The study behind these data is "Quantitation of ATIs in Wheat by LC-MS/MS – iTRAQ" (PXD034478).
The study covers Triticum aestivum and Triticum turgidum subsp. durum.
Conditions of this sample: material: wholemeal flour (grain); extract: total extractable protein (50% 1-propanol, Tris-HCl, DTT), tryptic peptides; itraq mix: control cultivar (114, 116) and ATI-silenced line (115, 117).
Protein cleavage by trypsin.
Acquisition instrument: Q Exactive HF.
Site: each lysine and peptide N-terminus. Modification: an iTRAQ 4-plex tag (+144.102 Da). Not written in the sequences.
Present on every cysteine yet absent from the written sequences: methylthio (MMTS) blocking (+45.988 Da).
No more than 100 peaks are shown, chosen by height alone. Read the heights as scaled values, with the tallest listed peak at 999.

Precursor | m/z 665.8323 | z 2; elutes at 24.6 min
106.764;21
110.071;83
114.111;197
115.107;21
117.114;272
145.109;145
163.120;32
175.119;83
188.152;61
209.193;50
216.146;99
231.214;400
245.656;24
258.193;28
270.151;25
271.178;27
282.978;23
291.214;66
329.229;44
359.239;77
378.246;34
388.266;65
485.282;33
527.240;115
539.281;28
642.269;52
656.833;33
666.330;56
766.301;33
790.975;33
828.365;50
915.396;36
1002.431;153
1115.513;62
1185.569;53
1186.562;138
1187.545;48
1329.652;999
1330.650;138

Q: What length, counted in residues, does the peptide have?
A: 10 amino acid residues.

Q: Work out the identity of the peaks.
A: 114.111 = reporter ion, 115.107 = reporter ion, 117.114 = reporter ion, 145.109 = cleaved tag, 188.152 = a(1), 216.146 = b(1), 291.214 = y(1), 329.229 = b(2), 378.246 = y(2), 388.266 = a(3), 485.282 = b(4)-18, 527.240 = y(3), 642.269 = y(4), 656.833 = p-18^2, 828.365 = y(6), 915.396 = y(7), 1002.431 = y(8), 1115.513 = y(9), 1330.650 = p

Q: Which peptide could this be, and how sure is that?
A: AISSSVDCSK - 99%